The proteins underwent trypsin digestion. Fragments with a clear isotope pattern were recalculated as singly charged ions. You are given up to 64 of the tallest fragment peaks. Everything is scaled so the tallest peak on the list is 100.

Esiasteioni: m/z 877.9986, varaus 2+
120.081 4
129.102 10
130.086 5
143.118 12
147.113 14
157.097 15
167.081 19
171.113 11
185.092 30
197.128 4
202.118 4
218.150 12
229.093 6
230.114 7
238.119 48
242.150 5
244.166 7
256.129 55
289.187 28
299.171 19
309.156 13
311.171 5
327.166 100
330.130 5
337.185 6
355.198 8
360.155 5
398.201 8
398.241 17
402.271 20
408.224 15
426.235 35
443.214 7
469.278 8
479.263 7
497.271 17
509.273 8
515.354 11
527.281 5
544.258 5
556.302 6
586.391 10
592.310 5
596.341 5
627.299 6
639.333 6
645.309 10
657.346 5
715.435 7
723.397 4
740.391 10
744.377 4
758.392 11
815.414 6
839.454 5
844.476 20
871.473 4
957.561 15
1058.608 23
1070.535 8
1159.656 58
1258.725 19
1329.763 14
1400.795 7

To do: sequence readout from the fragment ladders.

Charge 2+ and m/z 877.9986 put the neutral mass of the precursor at 1753.983 Da.

y ladder from the C-terminus, baseline water + proton = 19.018:
y1 147.113: +128.095 = K
y2 218.150: +71.037 = A
y3 289.187: +71.037 = A
y4 402.271: +113.084 = L/I
y5 515.354: +113.083 = L/I
y6 586.391: +71.037 = A
y7 715.435: +129.044 = E
y8 844.476: +129.041 = E
y9 957.561: +113.085 = L/I
y10 1058.608: +101.047 = T
y11 1159.656: +101.048 = T
y12 1258.725: +99.069 = V
y13 1329.763: +71.038 = A
y14 1400.795: +71.032 = A
Subtracting the last y ion from MH+: 354.19 = an unread stretch

b series, reading in from the N-terminus, initial value a proton (1.007):
b2 171.113: +170.106 = possibly A + V, or G + L/I (order not shown)
b4 355.198: +184.085 = possibly P + S (order not shown)
b5 426.235: +71.037 = A
b6 497.271: +71.036 = A
b7 596.341: +99.070 = V

Combined: (170.106 Da)(184.085 Da)AAVTTLEEALLAAK. These steps give only the mass of each gap. Read L as L or I.

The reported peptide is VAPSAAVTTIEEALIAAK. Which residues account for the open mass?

170.106 Da is VA, whose residues add up to 170.106.
184.085 Da is PS, whose residues add up to 184.085.
The peptide's calculated mass is 1753.983 Da.

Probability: 99%
Peak assignments: y1-H2O at 129.10, y1-NH3 at 130.09, a2 at 143.12, y1 at 147.11, internal-PS-CO at 157.10, internal-PS-H2O at 167.08, b2 at 171.11, internal-PS at 185.09, y2 at 218.15, internal-SAA at 230.11, internal-APS-H2O at 238.12, internal-AAV at 242.15, internal-APS at 256.13, y3 at 289.19, internal-APSA at 327.17, internal-EEA at 330.13, b4-H2O at 337.19, b4 at 355.20, a5 at 398.24, y4 at 402.27, b5-H2O at 408.22, b5 at 426.24, internal-IEEA at 443.21, a6 at 469.28, b6-H2O at 479.26, b6 at 497.27, y5 at 515.35, internal-PSAAVT at 527.28, y6 at 586.39, b7 at 596.34, y7 at 715.44, y8 at 844.48, y9 at 957.56, y10 at 1058.61, y11 at 1159.66, y12 at 1258.73, y13 at 1329.76, y14 at 1400.80